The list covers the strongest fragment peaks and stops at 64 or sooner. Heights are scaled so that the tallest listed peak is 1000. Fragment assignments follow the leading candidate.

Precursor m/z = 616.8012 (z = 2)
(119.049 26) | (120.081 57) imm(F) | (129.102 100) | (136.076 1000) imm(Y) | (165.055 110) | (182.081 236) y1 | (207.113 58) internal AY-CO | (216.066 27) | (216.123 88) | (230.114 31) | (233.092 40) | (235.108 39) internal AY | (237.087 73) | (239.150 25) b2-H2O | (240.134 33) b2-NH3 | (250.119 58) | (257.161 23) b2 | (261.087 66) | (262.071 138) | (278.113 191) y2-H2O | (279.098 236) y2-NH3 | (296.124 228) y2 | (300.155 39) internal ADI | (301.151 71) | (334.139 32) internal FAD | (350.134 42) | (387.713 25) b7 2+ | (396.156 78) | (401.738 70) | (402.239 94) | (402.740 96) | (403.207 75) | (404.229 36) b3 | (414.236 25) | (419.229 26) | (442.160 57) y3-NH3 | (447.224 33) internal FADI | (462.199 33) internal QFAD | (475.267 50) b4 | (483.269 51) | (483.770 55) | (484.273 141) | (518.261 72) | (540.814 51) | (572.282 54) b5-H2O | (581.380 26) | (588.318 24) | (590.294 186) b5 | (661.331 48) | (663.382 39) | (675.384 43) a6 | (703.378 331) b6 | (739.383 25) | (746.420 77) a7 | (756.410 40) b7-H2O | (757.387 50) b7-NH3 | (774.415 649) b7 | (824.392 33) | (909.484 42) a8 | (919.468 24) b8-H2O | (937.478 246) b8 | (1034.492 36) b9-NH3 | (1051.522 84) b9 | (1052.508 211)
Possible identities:
#1 KQFADIAYNY [very strong]
Modified residues: none | Chemical formula: C58H81N13O17 | Theoretical neutral mass: 1231.5873 Da | Error: +0.4 ppm | Protein match: Phenylalanine-4-hydroxylase (PAH, P00439) | Protein positions: 159-168 | Observed mass: 1231.588 Da

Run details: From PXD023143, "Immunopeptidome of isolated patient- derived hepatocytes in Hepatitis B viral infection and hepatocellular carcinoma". Origin (species): Homo sapiens. Sample conditions: extract: HLA-I bound peptides (immunoprecipitation). Prep note: protease digestion skipped. Acquisition details: instrument Orbitrap Fusion Lumos, fragmentation HCD.